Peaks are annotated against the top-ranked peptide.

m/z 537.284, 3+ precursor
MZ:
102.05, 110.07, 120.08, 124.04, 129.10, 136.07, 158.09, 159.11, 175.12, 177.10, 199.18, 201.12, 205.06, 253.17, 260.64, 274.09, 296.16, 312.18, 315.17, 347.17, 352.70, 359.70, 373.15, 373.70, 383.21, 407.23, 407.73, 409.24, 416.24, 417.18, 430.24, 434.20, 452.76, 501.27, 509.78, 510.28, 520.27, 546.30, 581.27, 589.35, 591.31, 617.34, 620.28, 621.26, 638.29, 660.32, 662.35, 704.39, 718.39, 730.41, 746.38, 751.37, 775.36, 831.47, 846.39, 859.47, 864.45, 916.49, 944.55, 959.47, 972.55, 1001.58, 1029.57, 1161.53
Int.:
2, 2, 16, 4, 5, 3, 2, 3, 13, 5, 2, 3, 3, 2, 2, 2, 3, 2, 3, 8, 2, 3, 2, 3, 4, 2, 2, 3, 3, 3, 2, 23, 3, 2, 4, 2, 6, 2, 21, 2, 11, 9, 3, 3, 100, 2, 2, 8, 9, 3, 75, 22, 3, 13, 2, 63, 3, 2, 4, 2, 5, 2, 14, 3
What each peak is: immonium E (102.05), immonium F (120.08), y1-NH3 (158.09), y1 (175.12), b2-NH3 (253.17), y3 (347.17), b6++ (373.70), y4-NH3 (417.18), b7++ (430.24), y4 (434.20), b4 (546.30), y5 (581.27), b5 (617.34), y6-H2O (620.28), y6-NH3 (621.26), y6 (638.29), a6 (718.39), b6 (746.38), y7 (751.37), a7 (831.47), b7 (859.47), y8 (864.45), a8 (944.55), b8 (972.55), a9 (1001.58), b9 (1029.57)
Proposed peptides:
#1 LREFAELLGFSGDR, 99%
Elemental formula: C72H112N20O22 | Protein: Succinate--CoA ligase [ADP-forming] subunit beta, mitochondrial (TGME49_309752, A0A125YHZ4) | Location: 248-261 | Protein's organism: Toxoplasma gondii | Precursor neutral mass: 1608.830 Da

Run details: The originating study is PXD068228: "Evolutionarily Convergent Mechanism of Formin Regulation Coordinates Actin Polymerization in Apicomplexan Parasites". The biological source of the sample is Toxoplasma gondii ME49. The sample: strain: ME49; extract: in-gel tryptic digest. Proteolysis: trypsin. Measurements were performed with Orbitrap Eclipse as the instrument.